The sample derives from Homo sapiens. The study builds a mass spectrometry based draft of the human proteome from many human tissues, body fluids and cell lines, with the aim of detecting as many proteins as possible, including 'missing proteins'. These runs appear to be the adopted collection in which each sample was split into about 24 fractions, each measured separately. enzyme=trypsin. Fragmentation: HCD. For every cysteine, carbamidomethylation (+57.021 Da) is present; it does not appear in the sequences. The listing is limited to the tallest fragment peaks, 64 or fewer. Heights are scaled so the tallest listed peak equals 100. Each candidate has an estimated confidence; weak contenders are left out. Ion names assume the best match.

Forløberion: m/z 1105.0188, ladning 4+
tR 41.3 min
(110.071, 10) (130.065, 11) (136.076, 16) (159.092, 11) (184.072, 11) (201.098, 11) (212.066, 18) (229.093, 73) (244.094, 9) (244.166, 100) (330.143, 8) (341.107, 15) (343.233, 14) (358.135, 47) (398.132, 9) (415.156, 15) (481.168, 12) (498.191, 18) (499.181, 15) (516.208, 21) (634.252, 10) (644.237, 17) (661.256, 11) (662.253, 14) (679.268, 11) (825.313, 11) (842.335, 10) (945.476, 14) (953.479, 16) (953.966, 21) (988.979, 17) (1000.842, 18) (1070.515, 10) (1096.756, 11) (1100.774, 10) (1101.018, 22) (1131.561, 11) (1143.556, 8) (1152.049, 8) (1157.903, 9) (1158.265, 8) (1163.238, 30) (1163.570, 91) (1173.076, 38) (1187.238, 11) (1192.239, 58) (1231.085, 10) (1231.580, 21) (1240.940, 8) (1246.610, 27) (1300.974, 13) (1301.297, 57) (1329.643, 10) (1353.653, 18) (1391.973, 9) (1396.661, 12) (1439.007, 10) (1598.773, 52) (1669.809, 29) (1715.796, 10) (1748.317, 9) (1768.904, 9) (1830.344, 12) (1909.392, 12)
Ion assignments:
244.17 → y2 +PK
343.23 → y3 +V
1598.77 → y13
1669.81 → y14 +A
1768.90 → y15 +V
953.48 → y16^2 +H
1173.08 → y21^2
1163.24 → y31^3
1192.24 → y32^3 +S
1246.61 → y33^3 +Y
1300.97 → y34^3 +Y
1353.65 → y36^3 +GT
1396.66 → y37^3 +E
229.09 → b2 +NN
358.14 → b3 +E
415.16 → b4 +G
516.21 → b5 +T
679.27 → b6 +Y
842.34 → b7 +Y
212.07 → b2-17
341.11 → b3-17
398.13 → b4-17
498.19 → b5-18
499.18 → b5-17
661.26 → b6-18
662.25 → b6-17
825.31 → b7-17
201.10 → a2
330.14 → a3
244.09 → int(NE)
110.07 → immonium H
136.08 → immonium Y
159.09 → immonium W
1163.57 → y31^3 13C
1301.30 → y34^3 13C
Match: NNEGTYYSPNYNPQSRSVPPSASHVAPTETFTYEWTVPK picked at isotope +1
Estimated confidence: fair
Precursor neutral mass: 4416.046 Da (M+1 peak)